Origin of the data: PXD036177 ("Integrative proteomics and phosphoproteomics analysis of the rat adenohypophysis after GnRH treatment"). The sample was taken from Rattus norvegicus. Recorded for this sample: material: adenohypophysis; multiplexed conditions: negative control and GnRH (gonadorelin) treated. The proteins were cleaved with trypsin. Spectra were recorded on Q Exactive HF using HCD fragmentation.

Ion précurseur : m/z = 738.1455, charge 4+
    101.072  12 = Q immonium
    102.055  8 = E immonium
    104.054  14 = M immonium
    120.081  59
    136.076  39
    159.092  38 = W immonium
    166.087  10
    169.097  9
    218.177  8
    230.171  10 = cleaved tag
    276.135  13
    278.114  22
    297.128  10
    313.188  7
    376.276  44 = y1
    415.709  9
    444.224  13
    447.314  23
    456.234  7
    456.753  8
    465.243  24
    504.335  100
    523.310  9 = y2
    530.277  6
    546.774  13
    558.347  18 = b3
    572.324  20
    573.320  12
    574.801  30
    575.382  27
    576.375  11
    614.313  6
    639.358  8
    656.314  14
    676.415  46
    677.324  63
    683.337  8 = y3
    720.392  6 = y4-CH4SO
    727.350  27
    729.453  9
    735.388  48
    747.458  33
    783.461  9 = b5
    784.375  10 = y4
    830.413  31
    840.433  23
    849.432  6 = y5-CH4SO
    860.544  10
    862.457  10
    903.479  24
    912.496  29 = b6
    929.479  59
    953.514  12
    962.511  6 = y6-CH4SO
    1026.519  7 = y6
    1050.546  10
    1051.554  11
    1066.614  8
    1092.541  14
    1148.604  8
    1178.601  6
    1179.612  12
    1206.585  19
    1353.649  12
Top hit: [+229.1629]-IQSPQEWEAIQALTVLETC[+57.0215]M[+15.9949]K[+229.1629]
Confidence: good
Competing matches: none in contention
Modified residues: a TMT 6/10/11-plex tag on the N-terminus, carbamidomethylation on C19, oxidation on M20 and a TMT 6/10/11-plex tag on K21; Theoretical neutral mass: 2948.5393 Da; Mass error: +4.6 ppm; Observed mass: 2948.553 Da